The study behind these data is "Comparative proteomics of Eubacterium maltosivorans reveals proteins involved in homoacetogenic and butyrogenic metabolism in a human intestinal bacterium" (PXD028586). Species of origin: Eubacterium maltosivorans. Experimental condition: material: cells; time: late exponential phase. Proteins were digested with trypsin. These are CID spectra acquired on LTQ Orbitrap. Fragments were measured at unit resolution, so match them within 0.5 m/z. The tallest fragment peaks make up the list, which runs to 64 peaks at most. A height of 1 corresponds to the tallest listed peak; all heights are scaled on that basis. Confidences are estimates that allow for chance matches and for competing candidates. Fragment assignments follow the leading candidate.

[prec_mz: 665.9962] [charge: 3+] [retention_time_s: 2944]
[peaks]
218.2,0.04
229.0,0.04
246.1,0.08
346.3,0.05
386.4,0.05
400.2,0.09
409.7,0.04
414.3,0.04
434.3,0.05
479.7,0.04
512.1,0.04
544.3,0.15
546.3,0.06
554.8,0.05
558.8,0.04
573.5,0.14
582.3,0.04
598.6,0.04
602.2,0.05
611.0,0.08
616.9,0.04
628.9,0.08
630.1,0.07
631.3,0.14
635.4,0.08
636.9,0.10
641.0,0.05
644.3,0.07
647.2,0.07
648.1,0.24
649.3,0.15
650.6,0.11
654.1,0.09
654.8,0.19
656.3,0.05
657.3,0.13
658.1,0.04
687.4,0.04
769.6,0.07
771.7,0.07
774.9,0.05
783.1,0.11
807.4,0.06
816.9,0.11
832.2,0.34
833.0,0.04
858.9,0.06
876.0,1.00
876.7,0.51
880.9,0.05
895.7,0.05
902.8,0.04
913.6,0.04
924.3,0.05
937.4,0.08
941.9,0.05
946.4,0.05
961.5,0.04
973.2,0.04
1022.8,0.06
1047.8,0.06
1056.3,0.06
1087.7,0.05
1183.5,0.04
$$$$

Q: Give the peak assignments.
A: 229.0 b2-NH3; 246.1 b2; 479.7 y8(2+); 544.3 y9(2+); 546.3 b5; 647.2 b6; 783.1 y13(2+); 832.2 y14(2+); 876.0 y15(2+); 1087.7 y9

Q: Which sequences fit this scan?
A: NMSVNTFDEVTKKEPEK
Certainty: 0.99
Other possibilities: none

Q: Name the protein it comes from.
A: Large ribosomal subunit protein uL2 (rplB, A0A4V1GM18), residues 15 to 31.

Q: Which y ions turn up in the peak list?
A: y8, y9, y13, y14 and y15.

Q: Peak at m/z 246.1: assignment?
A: The ion at m/z 246.1 is b2, corresponding to the first 2 residues (NM), charge 1+.

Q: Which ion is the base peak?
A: m/z 876.0: y15(2+), the last 15 residues (SVNTFDEVTKKEPEK), charge 2+.